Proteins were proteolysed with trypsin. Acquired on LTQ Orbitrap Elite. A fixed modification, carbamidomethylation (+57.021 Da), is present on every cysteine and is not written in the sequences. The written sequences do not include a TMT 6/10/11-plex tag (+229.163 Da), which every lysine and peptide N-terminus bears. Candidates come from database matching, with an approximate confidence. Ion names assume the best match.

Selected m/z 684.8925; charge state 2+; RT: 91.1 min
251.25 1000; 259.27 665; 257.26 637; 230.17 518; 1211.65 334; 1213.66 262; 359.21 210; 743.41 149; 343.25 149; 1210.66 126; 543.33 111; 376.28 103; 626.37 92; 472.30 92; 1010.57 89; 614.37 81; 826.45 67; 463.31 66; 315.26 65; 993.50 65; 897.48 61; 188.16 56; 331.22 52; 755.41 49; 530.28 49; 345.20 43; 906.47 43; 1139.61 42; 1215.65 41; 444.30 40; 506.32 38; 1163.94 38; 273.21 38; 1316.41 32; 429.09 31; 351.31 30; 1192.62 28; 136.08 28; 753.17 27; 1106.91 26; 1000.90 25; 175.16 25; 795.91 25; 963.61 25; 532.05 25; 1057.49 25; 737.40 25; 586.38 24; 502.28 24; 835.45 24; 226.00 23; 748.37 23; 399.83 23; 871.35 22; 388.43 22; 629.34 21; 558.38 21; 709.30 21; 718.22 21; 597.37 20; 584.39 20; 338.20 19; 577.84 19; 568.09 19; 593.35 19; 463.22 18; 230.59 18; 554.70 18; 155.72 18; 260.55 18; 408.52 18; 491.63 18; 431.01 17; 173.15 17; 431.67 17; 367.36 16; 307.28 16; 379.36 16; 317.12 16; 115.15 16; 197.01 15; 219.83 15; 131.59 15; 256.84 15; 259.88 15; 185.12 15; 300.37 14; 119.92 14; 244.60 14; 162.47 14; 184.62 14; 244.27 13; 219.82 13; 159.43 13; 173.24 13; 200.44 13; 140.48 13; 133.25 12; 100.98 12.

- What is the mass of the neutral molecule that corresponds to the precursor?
  1367.770 Da, obtained as 2 × (m/z − 1.00728).

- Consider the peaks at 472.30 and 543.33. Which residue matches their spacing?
  The peaks are 71.03 apart, matching alanine (A) with residue mass 71.04.

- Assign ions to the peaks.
  y1 +K at 376.28 | y2 +S at 463.31 | y3 +Y at 626.37 | y4 +E at 755.41 | y5 +A at 826.45 | y6 +A at 897.48 | y7 +L at 1010.57 | b1 +E at 359.21 | b2 +L at 472.30 | b3 +A at 543.33 | b4 +A at 614.37 | b5 +E at 743.41 | b6 +Y at 906.47 | b7 +S at 993.50 | y4-18 at 737.40 | a1 at 331.22 | a2 at 444.30 | a4 at 586.38 | immonium Y at 136.08 | intact tag at 230.17

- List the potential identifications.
    ELAAEYSK: firm